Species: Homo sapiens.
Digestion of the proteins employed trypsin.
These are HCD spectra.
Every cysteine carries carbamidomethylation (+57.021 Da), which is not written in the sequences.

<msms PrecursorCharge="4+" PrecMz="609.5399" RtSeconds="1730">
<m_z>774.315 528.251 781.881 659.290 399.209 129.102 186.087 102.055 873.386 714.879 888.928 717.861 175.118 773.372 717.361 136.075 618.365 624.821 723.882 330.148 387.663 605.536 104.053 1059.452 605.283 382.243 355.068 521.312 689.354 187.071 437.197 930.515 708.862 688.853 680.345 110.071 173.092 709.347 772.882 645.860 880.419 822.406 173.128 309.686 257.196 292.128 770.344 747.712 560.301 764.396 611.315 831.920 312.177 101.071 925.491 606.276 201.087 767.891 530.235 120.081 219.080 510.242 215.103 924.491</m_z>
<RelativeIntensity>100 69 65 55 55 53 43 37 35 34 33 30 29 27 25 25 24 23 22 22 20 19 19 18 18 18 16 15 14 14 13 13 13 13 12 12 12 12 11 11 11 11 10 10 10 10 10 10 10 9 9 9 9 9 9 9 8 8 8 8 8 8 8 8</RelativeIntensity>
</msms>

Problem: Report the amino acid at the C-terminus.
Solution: Arginine, written R.

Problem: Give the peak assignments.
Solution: 175.118 is y1, 312.177 is y2, 399.209 is y3, 528.251 is y4, 659.290 is y5, 330.148 is y5++, 774.315 is y6, 387.663 is y6++, 873.386 is y7, 437.197 is y7++, 1059.452 is y9, 257.196 is b2, 129.102 is b2++, 560.301 is b9++, 624.821 is b10++, 688.853 is b11++, 717.361 is b12++, 781.881 is b13++, 888.928 is b15++, 510.242 is y4-H2O, 772.882 is b13-H2O++, 773.372 is b13-NH3++, 822.406 is b14-H2O++, 880.419 is b15-NH3++, 605.283 is parent-NH3++++, 173.092 is internal AE-CO, 186.087 is internal NA, 187.071 is internal GE, 201.087 is internal AE, 215.103 is internal VD, 101.071 is immonium Q, 102.055 is immonium E, 104.053 is immonium M, 110.071 is immonium H, 120.081 is immonium F, 605.536 is parent-NH3++++ M+1, 689.354 is b11++ M+1, 717.861 is b12++ M+1

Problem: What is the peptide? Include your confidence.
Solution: KKLCFKENAEQGEVDMESHR [very high, 99%]

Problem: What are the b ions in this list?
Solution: b2, b9, b10, b11, b12, b13 and b15.

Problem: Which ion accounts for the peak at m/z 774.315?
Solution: Ion y6 is the peak at m/z 774.315: the last 6 residues (DMESHR), charge 1+.

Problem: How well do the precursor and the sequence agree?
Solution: theoretical_mz=609.5415; error=-2.6 ppm.